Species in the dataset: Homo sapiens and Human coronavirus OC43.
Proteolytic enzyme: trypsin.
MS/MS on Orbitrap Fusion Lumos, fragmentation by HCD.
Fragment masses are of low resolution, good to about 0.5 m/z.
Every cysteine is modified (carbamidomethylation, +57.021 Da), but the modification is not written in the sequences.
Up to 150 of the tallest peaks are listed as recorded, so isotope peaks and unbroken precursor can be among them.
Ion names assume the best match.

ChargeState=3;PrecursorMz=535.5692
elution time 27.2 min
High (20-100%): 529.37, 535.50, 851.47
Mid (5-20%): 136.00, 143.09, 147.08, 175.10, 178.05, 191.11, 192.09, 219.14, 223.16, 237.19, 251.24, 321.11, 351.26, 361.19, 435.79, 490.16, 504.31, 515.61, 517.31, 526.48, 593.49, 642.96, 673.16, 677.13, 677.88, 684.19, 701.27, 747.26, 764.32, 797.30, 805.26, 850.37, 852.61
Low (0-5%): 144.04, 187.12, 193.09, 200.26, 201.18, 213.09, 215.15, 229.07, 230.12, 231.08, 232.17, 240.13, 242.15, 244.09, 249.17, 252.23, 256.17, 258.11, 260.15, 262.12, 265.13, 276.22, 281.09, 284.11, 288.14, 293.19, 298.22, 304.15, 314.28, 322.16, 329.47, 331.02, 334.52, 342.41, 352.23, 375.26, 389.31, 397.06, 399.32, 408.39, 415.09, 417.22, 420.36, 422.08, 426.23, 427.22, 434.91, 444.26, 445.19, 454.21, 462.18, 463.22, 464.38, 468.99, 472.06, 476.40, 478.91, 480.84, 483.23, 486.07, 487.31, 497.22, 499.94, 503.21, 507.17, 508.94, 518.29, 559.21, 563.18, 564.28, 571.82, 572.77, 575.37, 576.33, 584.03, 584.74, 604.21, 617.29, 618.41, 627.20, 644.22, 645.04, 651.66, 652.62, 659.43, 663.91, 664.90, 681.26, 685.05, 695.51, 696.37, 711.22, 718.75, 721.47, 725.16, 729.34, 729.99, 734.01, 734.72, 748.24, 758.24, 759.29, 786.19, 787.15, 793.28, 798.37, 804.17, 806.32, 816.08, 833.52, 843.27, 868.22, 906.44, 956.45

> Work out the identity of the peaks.
175.10 y1; 361.19 y2; 490.16 y3; 627.20 y4; 684.19 y5; 797.30 y6; 399.32 y6++; 434.91 y7++; 593.49 y10++; 642.96 y11++; 321.11 b2; 293.19 a2; 685.05 y5 M+1; 798.37 y6 M+1

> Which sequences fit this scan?
CCVETSALGHEWR
Chance of being right: 0.99

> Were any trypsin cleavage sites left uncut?
None.

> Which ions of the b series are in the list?
b2.

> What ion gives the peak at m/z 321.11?
You are looking at b2 at m/z 321.11, which corresponds to the first 2 residues (CC), charge 1+.

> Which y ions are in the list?
y1, y2, y3, y4, y5, y6, y7, y10 and y11.